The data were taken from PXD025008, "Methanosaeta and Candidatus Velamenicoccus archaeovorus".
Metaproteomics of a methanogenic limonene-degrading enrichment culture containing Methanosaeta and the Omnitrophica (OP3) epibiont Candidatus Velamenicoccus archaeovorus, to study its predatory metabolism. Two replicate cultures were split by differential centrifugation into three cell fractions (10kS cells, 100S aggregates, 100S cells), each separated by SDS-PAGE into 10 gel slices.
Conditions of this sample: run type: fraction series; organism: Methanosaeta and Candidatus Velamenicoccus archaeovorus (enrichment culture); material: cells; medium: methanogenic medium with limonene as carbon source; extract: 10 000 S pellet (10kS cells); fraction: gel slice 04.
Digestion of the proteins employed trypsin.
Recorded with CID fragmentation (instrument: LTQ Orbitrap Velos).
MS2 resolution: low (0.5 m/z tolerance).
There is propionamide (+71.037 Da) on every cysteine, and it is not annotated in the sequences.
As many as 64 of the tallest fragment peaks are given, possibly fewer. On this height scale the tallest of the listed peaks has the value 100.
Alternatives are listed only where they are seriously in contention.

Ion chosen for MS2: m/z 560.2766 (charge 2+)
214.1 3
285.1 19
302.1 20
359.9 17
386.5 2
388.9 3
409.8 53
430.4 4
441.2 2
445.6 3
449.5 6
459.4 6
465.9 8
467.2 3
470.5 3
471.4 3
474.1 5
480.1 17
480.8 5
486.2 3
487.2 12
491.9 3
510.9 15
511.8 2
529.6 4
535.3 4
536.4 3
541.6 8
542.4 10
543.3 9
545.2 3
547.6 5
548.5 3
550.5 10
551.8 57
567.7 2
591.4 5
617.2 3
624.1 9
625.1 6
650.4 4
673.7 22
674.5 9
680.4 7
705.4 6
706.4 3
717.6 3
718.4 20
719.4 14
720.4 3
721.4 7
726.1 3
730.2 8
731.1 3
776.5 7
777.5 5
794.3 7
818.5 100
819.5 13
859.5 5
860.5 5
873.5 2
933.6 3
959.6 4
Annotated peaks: 650.4 [y5], 721.4 [y6], 818.5 [y7], 409.8 [y7^2+], 933.6 [y8], 302.1 [b2], 617.2 [b5], 551.8 [precursor-H2O^2+], 819.5 [y7 13C]
Match: WDPAFQEVK (98%)
Modified residues: none; Chemical formula: C53H74N12O15; Calculated mass: 1118.5397 Da; Precursor error: -0.9 ppm; Matched intensity: 42%; Bond coverage: 5 of 8; Precursor neutral mass: 1118.539 Da